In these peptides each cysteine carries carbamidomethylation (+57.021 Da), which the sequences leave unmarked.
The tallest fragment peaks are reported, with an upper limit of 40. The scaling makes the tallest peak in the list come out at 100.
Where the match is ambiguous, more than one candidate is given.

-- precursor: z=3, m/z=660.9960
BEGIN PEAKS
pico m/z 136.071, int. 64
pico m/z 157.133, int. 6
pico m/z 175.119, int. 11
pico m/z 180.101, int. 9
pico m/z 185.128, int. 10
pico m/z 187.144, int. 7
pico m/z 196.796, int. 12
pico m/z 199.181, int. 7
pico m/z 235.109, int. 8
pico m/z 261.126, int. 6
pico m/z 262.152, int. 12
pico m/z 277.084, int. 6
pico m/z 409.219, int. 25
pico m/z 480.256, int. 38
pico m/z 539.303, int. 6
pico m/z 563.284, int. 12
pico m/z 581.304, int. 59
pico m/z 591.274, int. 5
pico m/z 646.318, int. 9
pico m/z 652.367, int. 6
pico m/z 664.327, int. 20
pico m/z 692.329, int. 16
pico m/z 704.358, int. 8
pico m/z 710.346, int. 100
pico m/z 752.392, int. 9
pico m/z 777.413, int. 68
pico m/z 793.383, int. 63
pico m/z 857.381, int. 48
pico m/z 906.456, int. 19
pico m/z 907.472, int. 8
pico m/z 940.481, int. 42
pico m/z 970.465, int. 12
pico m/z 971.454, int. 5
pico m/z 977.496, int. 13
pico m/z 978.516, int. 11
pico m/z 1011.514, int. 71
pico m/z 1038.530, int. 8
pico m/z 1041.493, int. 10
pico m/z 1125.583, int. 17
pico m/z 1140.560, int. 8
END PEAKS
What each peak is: 175.119 y1 +R; 262.152 y2 +S; 409.219 y3 +F; 480.256 y4 +A; 581.304 y5 +T; 710.346 y6 +E; 857.381 y7 +M(ox); 970.465 y8 +L; 1041.493 y9 +A; 563.284 b5; 664.327 b6 +T; 777.413 b7 +L; 940.481 b8 +Y; 1011.514 b9 +A; 692.329 y6-H2O; 793.383 y7-CH4SO; 1140.560 y10-CH4SO; 646.318 b6-H2O; 157.133 int AL-CO; 185.128 int AL; 235.109 int AY; 261.126 int LM(ox); 277.084 int M(ox)E
Proposed sequence: KAAYETLYALM(ox)ETAFSR (almost certain, 99%)
Modifications: oxidation on M11
Chemical formula: C89H137N21O28S
Precursor error: -0.0 ppm
Explained intensity: 75%
Protein's organism: Sordaria macrospora
Stretches of unproven order: K1-E5

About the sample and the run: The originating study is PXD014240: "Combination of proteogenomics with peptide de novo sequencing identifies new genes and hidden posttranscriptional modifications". Species of origin: Sordaria macrospora. Sample details: strain: R19027 (wild type); genotype: wild type; genome: PRJNA391581; material: mycelium; time: 7 days; medium: BMM liquid medium; method: trypsin digestion, pH 8. Digest: trypsin.